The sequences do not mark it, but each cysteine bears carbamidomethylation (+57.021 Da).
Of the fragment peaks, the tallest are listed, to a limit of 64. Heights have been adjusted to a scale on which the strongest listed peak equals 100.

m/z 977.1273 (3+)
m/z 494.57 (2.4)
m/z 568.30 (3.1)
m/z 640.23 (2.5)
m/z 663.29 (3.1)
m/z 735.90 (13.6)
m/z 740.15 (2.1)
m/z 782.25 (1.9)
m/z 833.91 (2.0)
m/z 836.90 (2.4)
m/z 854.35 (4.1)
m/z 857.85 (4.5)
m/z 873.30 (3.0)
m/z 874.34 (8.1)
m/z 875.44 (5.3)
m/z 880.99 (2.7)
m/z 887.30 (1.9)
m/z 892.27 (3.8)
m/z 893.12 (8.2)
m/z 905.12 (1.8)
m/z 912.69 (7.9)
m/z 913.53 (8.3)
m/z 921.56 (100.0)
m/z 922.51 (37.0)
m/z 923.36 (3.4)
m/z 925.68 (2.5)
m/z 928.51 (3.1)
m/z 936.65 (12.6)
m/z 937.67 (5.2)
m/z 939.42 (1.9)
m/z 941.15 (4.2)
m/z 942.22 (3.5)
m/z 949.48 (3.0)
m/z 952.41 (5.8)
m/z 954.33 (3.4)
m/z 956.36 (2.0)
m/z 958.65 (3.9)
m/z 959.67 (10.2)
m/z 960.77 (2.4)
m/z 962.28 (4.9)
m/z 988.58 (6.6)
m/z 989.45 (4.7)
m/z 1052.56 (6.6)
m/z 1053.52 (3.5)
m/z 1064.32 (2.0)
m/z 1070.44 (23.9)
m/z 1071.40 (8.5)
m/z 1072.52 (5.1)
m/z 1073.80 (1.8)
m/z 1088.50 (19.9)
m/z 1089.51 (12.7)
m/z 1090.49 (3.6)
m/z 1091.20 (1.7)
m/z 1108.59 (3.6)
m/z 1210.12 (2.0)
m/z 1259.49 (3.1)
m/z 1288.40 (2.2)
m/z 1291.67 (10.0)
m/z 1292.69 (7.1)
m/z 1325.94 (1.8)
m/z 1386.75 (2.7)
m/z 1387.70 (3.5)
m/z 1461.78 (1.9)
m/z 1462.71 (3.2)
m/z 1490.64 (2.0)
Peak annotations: y18++ (921.56) | b11-H2O or y10-NH3 (1070.44) | b11 (1088.50) | b11 isotope (1089.51) | y8 (874.34) | y9 (988.58) | y8 isotope (875.44) | y22++ (1108.59) | y6 (663.29)
Hits:
  ALDIGEDTSSVPGQGQTADVNPNDSTVNK	probable
Mods: none
Chemical formula: C119H193N35O51
Calculated mass: 2928.3585 Da
Matched intensity: 41%
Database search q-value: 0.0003
From protein: Uncharacterized protein (KP509_34G030300, A0A8T2QK03)
Observed mass: 2928.360 Da

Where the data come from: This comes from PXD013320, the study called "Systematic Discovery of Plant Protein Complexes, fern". Organism of origin: Ceratopteris richardii. Recorded for this sample: run type: fraction series; material: frond extract; extract: native extract, size exclusion chromatography. Proteolytic enzyme: trypsin. What were the spectra measured on? Orbitrap Fusion. Fragment masses are of low resolution, good to about 0.5 m/z.